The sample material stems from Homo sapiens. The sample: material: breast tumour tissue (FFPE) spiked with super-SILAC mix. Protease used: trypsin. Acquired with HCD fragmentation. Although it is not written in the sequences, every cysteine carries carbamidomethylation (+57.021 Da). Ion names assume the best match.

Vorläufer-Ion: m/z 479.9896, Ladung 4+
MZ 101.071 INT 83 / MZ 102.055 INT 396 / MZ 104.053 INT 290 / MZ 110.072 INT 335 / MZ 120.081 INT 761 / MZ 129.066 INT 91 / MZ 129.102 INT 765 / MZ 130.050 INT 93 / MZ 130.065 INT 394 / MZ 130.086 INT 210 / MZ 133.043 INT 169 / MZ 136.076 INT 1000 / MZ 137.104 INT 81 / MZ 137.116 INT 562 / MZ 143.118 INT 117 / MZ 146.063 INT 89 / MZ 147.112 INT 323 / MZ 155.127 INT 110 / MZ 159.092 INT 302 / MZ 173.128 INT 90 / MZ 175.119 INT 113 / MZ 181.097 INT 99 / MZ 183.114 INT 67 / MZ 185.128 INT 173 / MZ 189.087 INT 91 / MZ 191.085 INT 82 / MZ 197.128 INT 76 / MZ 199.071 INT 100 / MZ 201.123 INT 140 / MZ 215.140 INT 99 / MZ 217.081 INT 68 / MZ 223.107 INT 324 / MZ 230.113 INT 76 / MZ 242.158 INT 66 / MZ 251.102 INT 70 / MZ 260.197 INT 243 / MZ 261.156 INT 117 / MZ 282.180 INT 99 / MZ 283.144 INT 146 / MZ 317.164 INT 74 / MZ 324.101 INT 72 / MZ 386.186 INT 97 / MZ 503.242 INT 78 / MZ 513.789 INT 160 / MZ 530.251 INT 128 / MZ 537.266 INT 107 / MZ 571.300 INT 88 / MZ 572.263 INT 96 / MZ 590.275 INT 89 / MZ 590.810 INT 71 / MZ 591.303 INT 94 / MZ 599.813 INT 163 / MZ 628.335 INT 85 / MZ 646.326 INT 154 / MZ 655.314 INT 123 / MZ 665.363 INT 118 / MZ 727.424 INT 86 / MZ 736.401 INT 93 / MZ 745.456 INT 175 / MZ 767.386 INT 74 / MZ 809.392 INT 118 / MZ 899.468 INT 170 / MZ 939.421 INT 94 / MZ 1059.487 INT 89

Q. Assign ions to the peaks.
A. y1 +K = 147.112, y2 +L = 260.197, y6 = 745.456, y9++ +GSH = 513.789, y10++ +N[+0.9840] = 571.300, y11++ +G = 599.813, b3 +KGM = 317.164, b4 +W = 503.242, b5 +S = 590.275, y1-H2O = 129.102, y1-NH3 = 130.086, y11-H2O++ = 590.810, y11-NH3++ = 591.303, b5-H2O = 572.263, immonium E = 102.055, immonium M = 104.053, immonium H = 110.072, immonium W = 159.092

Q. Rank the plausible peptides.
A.
#1 KGMWSEGN[+0.9840]GSHTIRDLK [secure, 99%]
Another precursor seems to contribute: MSYCYAKFEGGK, 3+, precursor 480.88. Ions: y3 = 261.156, y5 = 537.266, y6 = 665.363, y7 = 736.401, y9 = 1059.487